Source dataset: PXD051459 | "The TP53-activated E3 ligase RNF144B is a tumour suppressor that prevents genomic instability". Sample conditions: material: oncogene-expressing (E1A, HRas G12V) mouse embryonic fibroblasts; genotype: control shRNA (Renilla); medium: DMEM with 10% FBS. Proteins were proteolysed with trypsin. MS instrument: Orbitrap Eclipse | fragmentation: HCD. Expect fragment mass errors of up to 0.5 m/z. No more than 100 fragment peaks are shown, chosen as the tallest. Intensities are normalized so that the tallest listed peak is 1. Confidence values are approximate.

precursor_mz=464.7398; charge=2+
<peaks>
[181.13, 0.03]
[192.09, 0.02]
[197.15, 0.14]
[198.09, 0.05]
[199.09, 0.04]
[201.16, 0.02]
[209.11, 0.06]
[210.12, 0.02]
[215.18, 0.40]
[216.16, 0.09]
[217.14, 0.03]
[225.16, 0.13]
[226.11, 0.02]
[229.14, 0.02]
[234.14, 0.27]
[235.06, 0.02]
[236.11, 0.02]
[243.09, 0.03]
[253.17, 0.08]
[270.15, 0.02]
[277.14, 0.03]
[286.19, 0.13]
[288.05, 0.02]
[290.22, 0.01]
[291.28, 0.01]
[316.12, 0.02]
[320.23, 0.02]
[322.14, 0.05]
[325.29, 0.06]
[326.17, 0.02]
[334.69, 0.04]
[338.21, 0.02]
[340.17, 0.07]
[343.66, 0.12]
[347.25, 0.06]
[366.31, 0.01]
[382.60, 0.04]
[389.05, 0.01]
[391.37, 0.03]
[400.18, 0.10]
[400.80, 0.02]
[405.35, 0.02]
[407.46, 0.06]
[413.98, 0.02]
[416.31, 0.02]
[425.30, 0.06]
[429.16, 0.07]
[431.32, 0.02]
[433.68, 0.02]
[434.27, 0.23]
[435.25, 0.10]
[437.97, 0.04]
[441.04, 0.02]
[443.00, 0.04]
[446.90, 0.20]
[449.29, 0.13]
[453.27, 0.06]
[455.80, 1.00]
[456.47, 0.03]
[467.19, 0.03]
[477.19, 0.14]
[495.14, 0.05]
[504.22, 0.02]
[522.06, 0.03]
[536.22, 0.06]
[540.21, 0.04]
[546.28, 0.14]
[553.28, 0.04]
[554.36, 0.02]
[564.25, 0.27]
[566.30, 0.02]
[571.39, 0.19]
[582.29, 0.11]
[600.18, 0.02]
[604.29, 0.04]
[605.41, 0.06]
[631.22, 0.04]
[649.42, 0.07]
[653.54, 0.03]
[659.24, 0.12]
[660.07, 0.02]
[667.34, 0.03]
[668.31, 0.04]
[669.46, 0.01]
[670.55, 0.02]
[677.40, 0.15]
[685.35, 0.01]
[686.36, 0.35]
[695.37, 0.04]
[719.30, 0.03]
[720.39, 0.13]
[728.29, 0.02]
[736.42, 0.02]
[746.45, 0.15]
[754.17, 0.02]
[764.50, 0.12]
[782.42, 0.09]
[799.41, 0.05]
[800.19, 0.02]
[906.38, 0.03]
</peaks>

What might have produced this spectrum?
#1 ELDHSISK: firm, 99%

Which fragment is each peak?
y(2) (234.14), y(3) (347.25), y(4) (434.27), y(5) (571.39), y(5)^2 (286.19), y(6) (686.36), y(6)^2 (343.66), y(7) (799.41), y(7)^2 (400.18), b(2) (243.09), b(5) (582.29), b(6) (695.37), b(7) (782.42), y(4)-18 (416.31), y(5)-18 (553.28), y(6)-18 (668.31), b(2)-18 (225.16), b(3)-18 (340.17), b(4)-18 (477.19), b(5)-18 (564.25), b(6)-18 (677.40), a(2) (215.18), a(6) (667.34), p-18^2 (455.80), y(6)-18+i (669.46)

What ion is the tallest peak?
Identity of m/z 455.80: p-18^2 - the whole peptide after loss of water.

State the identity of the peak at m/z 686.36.
The peak at m/z 686.36 is the ion y(6), which here means the last 6 residues (DHSISK), charge 1+.

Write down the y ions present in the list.
y2, y3, y4, y5, y6 and y7.